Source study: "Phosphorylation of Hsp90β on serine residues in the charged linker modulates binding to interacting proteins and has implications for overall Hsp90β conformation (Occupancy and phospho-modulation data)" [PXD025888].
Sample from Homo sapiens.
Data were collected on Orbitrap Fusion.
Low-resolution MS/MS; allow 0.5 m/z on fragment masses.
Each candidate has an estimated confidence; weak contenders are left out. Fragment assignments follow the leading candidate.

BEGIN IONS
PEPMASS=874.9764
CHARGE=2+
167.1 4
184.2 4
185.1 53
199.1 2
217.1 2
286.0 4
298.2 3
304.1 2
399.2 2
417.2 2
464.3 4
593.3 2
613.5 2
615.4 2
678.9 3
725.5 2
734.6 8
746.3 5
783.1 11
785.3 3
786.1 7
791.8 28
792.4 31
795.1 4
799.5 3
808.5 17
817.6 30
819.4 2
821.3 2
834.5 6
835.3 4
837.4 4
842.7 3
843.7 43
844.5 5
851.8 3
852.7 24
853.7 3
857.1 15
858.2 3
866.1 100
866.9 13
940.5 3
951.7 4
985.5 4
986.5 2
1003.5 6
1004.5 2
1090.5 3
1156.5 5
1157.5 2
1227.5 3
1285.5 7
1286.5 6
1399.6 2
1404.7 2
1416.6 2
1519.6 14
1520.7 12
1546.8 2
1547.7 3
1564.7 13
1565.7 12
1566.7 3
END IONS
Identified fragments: 185.1 (y1 +R(+10.01)) | 464.3 (y3 +LR(+10.01)) | 593.3 (y4 +E) | 1003.5 (y8) | 817.6 (y13 2+) | 217.1 (b2 +DT) | 304.1 (b3 +S) | 417.2 (b4 +L) | 746.3 (b6 +YR(+10.01)) | 1156.5 (b10) | 1285.5 (b11 +E) | 1564.7 (b13 +LR(+10.01)) | 783.1 (b13 2+) | 167.1 (y1-H2O) | 985.5 (y8-H2O) | 808.5 (y13-H2O 2+) | 199.1 (b2-H2O) | 286.0 (b3-H2O) | 399.2 (b4-H2O) | 1546.8 (b13-H2O) | 1547.7 (b13-NH3) | 866.1 (parent-H2O 2+) | 1004.5 (y8 iso1) | 1157.5 (b10 iso1) | 1286.5 (b11 iso1) | 1565.7 (b13 iso1)
Suggested sequence: DTSLYR(+10.01)PALEELR(+10.01)R(+10.01)
Posterior probability: 99%
Competing matches: nothing close
Monoisotopic mass: 1747.9359 Da; Explained intensity: 52%; Bonds covered: 8 of 13; Protein: 26S proteasome non-ATPase regulatory subunit 2 (PSMD2, Q13200); Organism: Homo sapiens